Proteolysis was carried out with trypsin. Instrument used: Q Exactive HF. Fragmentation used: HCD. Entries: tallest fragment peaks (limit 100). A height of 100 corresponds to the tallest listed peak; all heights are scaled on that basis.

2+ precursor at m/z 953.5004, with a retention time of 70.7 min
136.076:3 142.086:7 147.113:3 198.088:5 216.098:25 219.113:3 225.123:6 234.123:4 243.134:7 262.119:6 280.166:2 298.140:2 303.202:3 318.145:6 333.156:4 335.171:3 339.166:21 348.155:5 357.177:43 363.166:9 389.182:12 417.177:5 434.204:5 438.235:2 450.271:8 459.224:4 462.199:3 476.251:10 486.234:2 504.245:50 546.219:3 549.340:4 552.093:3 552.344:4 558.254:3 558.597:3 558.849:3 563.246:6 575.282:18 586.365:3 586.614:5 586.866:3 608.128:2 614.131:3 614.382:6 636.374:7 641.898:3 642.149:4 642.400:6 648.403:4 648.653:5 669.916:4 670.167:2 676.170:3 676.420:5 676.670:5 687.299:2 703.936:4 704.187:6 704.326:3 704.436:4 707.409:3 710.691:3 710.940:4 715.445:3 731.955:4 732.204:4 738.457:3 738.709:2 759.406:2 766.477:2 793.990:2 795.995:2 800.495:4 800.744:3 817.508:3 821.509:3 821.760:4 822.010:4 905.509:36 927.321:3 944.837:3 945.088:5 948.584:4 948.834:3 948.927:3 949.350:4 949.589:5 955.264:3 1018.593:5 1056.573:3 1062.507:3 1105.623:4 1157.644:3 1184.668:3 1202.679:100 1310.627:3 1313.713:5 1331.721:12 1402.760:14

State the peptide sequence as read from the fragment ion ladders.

The precursor ion at m/z 953.5004 carries charge 2+, so its neutral mass is 1904.986 Da.

y ladder (C-terminus first), start = water + proton (19.018):
y1 147.113: +128.095 = K
y(n) 303.202: +156.089 = maybe R, or G + V; order not shown
y(n) 450.271: +147.069 = F
y(n) 549.340: +99.069 = V
y(n) 636.374: +87.034 = S
y(n) 707.409: +71.035 = A
y(n) 905.509: +198.100 = maybe P + T; order not shown
y(n) 1018.593: +113.084 = L/I
y(n) 1105.623: +87.030 = S
y(n) 1202.679: +97.056 = P
y(n) 1331.721: +129.042 = E
y(n) 1402.760: +71.039 = A
From the last y ion up to MH+: 503.23 = an open gap

b series from the N-terminal end, starting value H+ (1.007):
b1 142.086: +141.079 = V with the terminal +42.01
b2 243.134: +101.048 = T
b3 357.177: +114.043 = N
b4 504.245: +147.068 = F
b5 575.282: +71.037 = A
b6 704.326: +129.044 = E

Partial sequence: [Acetyl]-VTNFAEPSL{198.100}ASVF{156.089}K. Each L may be isoleucine.

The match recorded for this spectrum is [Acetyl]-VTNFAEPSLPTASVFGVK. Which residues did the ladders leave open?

PT accounts for the 198.100 gap (calc. 198.100).
GV accounts for the 156.089 gap (calc. 156.090).
Total: 1904.988 Da calculated, 1904.986 Da from the precursor.

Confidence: secure, 99%
Fragment annotation: 142.09: b1+ | 147.11: y1+ | 198.09: internal TN-H2O | 216.10: internal TN | 219.11: internal FA | 225.12: b2-H2O+ | 234.12: internal NF-CO | 243.13: b2+ | 262.12: internal NF | 298.14: internal AEP | 303.20: y3+ | 333.16: internal NFA | 339.17: b3-H2O+ | 348.16: internal FAE | 357.18: b3+ | 363.17: internal TNF | 434.20: internal TNFA | 450.27: y4+ | 462.20: internal NFAE | 476.25: a4+ | 486.23: b4-H2O+ | 504.25: b4+ | 549.34: y5+ | 558.25: b5-NH3+ | 575.28: b5+ | 636.37: y6+ | 687.30: b6-NH3+ | 704.33: b6+ | 707.41: y7+ | 905.51: y9+ | 1018.59: y10+ | 1105.62: y11+ | 1184.67: y12-H2O+ | 1202.68: y12+ | 1313.71: y13-H2O+ | 1331.72: y13+ | 1402.76: y14+